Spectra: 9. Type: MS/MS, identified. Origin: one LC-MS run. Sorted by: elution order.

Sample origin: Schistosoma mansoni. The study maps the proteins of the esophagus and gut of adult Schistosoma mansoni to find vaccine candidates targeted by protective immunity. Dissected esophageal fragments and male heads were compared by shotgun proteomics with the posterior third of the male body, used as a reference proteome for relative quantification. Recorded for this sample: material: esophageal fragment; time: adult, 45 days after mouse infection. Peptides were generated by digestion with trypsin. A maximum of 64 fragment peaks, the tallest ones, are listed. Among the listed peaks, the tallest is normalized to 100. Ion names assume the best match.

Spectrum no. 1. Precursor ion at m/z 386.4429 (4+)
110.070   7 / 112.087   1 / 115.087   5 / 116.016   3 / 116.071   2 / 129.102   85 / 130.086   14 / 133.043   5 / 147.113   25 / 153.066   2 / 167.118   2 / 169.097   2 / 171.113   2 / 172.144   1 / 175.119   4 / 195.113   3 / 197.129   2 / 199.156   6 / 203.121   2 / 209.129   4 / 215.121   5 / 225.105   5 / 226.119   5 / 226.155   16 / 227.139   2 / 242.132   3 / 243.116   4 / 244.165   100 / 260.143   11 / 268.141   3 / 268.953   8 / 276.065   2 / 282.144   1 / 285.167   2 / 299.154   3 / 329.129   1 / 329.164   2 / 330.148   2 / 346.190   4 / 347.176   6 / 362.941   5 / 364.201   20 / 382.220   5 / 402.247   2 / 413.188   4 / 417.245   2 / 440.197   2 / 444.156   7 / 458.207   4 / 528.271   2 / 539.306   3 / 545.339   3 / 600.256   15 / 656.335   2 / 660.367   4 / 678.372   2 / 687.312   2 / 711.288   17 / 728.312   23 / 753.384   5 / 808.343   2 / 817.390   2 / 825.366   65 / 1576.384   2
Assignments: y1+ +K 147.113; y2+ +P 244.165; y6+ 687.312; b2+ +KM 260.143; b3+ +S 347.176; y1-H2O+ 129.102; y1-NH3+ 130.086; y2-H2O+ 226.155; y2-NH3+ 227.139; b2-H2O+ 242.132; b2-NH3+ 243.116; b3-H2O+ 329.164; b3-NH3+ 330.148; b4-NH3+ 458.207; internal PAC(cam) 329.129; internal PQR 382.220; internal PAC(cam)D 444.156; immonium R-NH3 112.087; immonium C(cam) 133.043
Best hit: KMSQPQRPAC(cam)DPK
Assignment confidence: 90%
Mods: carbamidomethylation on C10

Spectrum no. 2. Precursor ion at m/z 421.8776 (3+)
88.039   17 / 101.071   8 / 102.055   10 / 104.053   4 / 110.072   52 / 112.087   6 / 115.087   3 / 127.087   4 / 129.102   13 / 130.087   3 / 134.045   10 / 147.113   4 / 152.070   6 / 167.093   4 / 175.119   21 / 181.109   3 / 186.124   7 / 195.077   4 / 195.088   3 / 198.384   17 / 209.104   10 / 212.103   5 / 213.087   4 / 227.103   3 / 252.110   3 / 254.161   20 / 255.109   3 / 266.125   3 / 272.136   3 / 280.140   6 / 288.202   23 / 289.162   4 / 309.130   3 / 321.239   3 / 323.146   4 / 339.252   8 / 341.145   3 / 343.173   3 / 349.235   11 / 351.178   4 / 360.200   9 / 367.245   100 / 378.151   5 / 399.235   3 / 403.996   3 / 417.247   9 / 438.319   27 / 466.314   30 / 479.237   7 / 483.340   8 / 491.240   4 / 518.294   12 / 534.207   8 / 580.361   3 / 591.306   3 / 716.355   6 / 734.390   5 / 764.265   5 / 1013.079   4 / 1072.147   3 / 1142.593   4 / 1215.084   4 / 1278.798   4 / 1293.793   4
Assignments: y1+ +D 134.045; b2+ +RP 254.161; b3+ +L 367.245; b4+ +V 466.314; b5+ +N 580.361; b3-H2O+ 349.235; b3-H2O++ 175.119; b8-NH3+ 734.390; a3+ 339.252; a4+ 438.319; internal GH-CO 167.093; internal GH 195.088; internal GGH 252.110; internal HQ 266.125; internal GGGH 309.130; internal GHQ 323.146; immonium D 88.039; immonium Q 101.071; immonium H 110.072; immonium R-NH3 112.087
Best hit: RPLVNGGGHQND
Assignment confidence: 90%
Mods: none
Looks chimeric with: AAHAEANADRADMANR (4+, m/z 421.70): b3+ 280.140; y2+ 289.162; b4+ 351.178; y3+ 360.200; y4+ 491.240

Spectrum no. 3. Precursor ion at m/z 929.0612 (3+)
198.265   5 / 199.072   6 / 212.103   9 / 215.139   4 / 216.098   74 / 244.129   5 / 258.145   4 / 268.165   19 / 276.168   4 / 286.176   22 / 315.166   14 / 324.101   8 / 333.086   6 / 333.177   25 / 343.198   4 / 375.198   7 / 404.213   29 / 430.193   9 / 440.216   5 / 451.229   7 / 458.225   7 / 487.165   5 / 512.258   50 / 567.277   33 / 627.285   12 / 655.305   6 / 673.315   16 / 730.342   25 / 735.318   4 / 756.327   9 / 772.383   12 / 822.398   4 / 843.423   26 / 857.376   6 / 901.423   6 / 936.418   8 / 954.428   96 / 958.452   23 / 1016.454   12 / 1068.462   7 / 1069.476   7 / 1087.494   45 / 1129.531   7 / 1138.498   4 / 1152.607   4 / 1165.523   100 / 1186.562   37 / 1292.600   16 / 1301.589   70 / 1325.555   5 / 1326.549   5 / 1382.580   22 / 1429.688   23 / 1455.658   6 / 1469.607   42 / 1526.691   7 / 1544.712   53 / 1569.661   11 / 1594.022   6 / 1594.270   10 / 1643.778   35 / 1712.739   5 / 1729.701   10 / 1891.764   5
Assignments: y3+ +AER 375.198; y4+ +H 512.258; y5+ +D 627.285; y6+ +E 756.327; y7+ +T 857.376; y8+ +P 954.428; y9+ +N 1068.462; y10+ +P 1165.523; y11+ +C(cam) 1325.555; y12+ +G 1382.580; y13+ +S 1469.607; y16+ +YC(cam)V 1891.764; b3+ +IAT 286.176; y8-H2O+ 936.418; b3-H2O+ 268.165; internal VSG 244.129; internal GDC(cam) 333.086; internal ATLG 343.198; internal C(cam)YY 487.165; y11+ isotope 1326.549
Best hit: IATLGDC(cam)YYC(cam)VSGC(cam)PNPTEDHAER
Assignment confidence: 99%
Mods: carbamidomethylation on C7, carbamidomethylation on C10 and carbamidomethylation on C14
Looks chimeric with: SQVDKDVEDLYYAGEK (2+, m/z 929.94): b2+ 216.098; b3+ 315.166; y3+ 333.177; y4+ 404.213; b4+ 430.193; y5+ 567.277; b6+ 673.315; y6+ 730.342; b7+ 772.383; y7+ 843.423; b8+ 901.423; y8+ 958.452; b9+ 1016.454; y9+ 1087.494; b10+ 1129.531; y10+ 1186.562; b11+ 1292.600; y11+ 1301.589; y12+ 1429.688; b12+ 1455.658; y13+ 1544.712; y14+ 1643.778

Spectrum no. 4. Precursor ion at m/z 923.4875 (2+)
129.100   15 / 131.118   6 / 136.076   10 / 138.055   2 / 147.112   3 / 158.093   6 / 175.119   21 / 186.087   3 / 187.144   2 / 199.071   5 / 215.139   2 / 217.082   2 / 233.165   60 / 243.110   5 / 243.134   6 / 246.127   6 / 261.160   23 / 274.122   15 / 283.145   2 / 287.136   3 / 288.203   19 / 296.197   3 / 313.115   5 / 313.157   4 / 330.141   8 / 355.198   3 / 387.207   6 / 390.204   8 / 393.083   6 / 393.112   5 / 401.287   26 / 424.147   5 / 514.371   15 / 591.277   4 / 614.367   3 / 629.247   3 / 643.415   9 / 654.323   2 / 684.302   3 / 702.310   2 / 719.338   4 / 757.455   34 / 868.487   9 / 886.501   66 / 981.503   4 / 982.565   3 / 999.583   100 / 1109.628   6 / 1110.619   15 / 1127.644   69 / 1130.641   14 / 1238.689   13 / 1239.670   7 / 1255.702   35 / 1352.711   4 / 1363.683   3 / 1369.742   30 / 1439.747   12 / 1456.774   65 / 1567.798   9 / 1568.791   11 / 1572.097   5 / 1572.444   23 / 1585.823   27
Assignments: y1+ +R 175.119; y2+ +L 288.203; y3+ +I 401.287; y4+ +I 514.371; y5+ +E 643.415; y6+ +N 757.455; y7+ +E 886.501; y8+ +L 999.583; y9+ +Q 1127.644; y10+ +Q 1255.702; y11+ +N 1369.742; y12+ +S 1456.774; y13+ +E 1585.823; b2+ +FI 261.160; b3+ +E 390.204; b5+ +SN 591.277; b6+ +Q 719.338; y1-NH3+ 158.093; y7-H2O+ 868.487; y8-NH3+ 982.565; y9-H2O+ 1109.628; y9-NH3+ 1110.619; y11-NH3+ 1352.711; y12-NH3+ 1439.747; y13-H2O+ 1567.798; y13-NH3+ 1568.791; b6-NH3+ 702.310; a2+ 233.165; internal ES-H2O 199.071; internal IE-CO 215.139; internal ES 217.082; internal NQ 243.110; internal IE 243.134; internal SNQ 330.141
Best hit: FIESNQQLENEIILR
Assignment confidence: 99%
Mods: none

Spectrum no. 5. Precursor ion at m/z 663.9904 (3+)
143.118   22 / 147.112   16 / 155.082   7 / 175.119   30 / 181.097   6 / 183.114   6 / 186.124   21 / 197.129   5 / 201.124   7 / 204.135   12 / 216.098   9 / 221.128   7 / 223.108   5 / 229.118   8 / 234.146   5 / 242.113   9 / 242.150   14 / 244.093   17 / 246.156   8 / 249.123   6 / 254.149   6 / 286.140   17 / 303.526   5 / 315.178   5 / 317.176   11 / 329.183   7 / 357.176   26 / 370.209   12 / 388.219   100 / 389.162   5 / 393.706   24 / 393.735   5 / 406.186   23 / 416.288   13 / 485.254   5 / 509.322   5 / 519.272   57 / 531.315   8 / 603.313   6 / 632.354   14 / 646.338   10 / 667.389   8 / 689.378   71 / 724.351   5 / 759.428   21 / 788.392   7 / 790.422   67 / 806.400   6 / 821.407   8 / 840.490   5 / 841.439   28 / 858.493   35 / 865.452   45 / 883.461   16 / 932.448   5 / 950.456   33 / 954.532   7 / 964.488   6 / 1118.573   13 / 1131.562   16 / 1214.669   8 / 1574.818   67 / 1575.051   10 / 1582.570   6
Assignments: y1+ +R 175.119; y2+ +A 246.156; y3+ +C(cam) 406.186; y4+ +L 519.272; y5+ +L 632.354; y6+ +G 689.378; y7+ +T 790.422; y8+ +C(cam) 950.456; b8+ 806.400; y3-NH3+ 389.162; y8-H2O+ 932.448; b8-H2O+ 788.392; internal LTN 329.183
Best hit: VGLTNYSAAYC(cam)TGLLC(cam)AR
Assignment confidence: 99%
Mods: carbamidomethylation on C11 and carbamidomethylation on C16

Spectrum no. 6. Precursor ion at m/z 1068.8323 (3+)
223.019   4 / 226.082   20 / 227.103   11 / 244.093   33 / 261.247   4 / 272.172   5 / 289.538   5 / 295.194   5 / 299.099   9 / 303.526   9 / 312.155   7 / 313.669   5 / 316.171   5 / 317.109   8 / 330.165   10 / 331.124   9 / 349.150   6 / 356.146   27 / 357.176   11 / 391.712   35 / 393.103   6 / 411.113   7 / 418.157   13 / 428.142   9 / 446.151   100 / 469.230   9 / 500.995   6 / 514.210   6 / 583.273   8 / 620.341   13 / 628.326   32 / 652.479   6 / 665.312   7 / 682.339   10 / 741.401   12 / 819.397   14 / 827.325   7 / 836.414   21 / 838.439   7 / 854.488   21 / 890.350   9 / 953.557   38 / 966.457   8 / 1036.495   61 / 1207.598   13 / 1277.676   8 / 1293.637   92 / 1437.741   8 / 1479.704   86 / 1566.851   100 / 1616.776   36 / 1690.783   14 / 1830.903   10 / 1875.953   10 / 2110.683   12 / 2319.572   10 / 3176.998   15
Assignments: y5+ 620.341; y7+ +SE 836.414; y9+ +AE 1036.495; y12+ +SAV 1293.637; y13+ +W 1479.704; y14+ +H 1616.776; b3+ +DSN 317.109; b4+ +E 446.151; y7-NH3+ 819.397; b3-H2O+ 299.099; b4-H2O+ 428.142; b8-NH3+ 890.350; a4+ 418.157; internal NE-H2O 226.082; internal PE 227.103; internal NE 244.093; internal EIS-H2O 312.155; internal EIS 330.165; internal SNE 331.124; internal SNF 349.150; internal PEE 356.146; internal NEI 357.176; internal PEEI 469.230; internal PEEIN 583.273; internal PEEINV 682.339
Best hit: DSNEISNFPEEINVHWSAVAESESC(cam)LLK
Assignment confidence: 90%
Mods: carbamidomethylation on C25

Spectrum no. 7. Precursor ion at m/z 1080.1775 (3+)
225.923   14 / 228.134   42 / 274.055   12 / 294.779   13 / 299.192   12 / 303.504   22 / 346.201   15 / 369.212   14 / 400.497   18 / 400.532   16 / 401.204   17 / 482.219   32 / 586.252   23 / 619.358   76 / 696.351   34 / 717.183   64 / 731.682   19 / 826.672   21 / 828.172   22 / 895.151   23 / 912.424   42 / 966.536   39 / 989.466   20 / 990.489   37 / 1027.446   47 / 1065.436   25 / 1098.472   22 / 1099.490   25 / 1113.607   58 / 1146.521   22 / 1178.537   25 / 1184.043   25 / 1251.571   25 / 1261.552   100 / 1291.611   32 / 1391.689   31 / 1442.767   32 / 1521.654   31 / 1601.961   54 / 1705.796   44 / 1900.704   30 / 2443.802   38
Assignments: y3+ +C(cam)FR 482.219; y5+ +TI 696.351; y7+ +TD 912.424; y8+ +D 1027.446; y9+ +A 1098.472; y10+ +Y 1261.552; b4+ 401.204; b10+ 1065.436; b11+ +I 1178.537; b12+ +L 1291.611; b18++ 989.466
Best hit: ALDTPADEHDILVNTIMQYADTDTIC(cam)FR
Assignment confidence: 90%
Mods: carbamidomethylation on C26

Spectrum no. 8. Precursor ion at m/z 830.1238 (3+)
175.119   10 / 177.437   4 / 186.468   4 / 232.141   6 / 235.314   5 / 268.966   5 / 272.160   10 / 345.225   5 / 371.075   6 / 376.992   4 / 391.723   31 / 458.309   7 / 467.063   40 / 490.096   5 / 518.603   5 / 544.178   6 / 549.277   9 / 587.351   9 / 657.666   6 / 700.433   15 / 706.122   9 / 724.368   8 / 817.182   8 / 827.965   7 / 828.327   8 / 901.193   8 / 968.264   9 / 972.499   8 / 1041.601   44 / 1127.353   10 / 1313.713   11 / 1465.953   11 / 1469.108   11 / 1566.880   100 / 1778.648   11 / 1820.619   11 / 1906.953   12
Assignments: y1+ +R 175.119; y2+ +G 232.141; y3+ +L 345.225; y4+ +L 458.309; y5+ +E 587.351; y6+ +L 700.433; y9+ +NNL 1041.601; y12+ +NSA 1313.713; b3+ +TGL 272.160; internal PSHNL 549.277
Best hit: TGLLEPSHNLLNSANNLLELLGR
Assignment confidence: 90%
Mods: none

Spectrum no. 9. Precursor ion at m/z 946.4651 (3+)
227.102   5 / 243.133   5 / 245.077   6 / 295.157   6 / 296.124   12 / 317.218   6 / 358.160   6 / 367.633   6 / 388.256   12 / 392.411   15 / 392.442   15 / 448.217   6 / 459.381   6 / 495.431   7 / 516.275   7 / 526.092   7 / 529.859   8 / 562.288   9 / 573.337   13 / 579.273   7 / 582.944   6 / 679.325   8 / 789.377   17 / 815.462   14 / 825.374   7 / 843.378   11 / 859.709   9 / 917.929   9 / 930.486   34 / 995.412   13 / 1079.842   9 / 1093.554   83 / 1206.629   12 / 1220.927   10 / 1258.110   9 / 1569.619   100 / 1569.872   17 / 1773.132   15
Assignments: y3+ +GIK 317.218; y4+ +A 388.256; y6+ +AN 573.337; y8+ +EI 815.462; y9+ +D 930.486; y10+ +Y 1093.554; y11+ +I 1206.629; b8+ 843.378; b8-H2O+ 825.374; internal DEI 358.160
Best hit: GINDSQDLPESYLAQIYDEIANAGIK
Assignment confidence: 90%
Mods: none